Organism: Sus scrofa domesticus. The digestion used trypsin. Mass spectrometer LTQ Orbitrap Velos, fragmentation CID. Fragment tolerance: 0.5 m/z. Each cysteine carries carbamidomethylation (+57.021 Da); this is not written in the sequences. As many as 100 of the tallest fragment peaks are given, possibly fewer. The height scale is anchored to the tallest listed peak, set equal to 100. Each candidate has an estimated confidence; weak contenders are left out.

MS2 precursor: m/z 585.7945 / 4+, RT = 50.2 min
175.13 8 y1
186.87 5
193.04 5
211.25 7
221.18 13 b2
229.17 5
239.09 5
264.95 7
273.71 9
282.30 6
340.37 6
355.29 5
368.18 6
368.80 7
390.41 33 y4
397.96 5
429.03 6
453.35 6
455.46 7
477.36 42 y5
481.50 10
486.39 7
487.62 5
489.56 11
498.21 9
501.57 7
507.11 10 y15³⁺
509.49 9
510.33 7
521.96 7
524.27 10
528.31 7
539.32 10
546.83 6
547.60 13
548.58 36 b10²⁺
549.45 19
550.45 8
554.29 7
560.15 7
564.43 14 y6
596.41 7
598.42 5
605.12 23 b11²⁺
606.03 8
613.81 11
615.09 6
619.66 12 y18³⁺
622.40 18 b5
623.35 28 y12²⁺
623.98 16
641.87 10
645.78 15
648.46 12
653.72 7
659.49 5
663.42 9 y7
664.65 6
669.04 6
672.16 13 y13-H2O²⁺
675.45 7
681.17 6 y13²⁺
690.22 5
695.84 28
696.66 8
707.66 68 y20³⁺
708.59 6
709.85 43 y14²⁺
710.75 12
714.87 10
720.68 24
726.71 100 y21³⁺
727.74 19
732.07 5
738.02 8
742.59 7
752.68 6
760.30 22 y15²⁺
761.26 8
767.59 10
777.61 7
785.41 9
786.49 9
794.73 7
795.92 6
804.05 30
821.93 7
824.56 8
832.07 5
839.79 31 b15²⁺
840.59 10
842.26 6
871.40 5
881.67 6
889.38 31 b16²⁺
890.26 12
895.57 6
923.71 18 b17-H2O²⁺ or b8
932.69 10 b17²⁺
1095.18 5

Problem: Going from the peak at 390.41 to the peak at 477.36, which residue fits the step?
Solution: The spacing comes out at 86.95. That corresponds to serine (S), residue mass 87.03.

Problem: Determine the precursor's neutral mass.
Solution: 2339.149 Da [(m/z − 1.00728) × 4].

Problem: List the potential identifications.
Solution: YGYTHLSTGDLLRAEVSSGSAR
Certainty: 0.99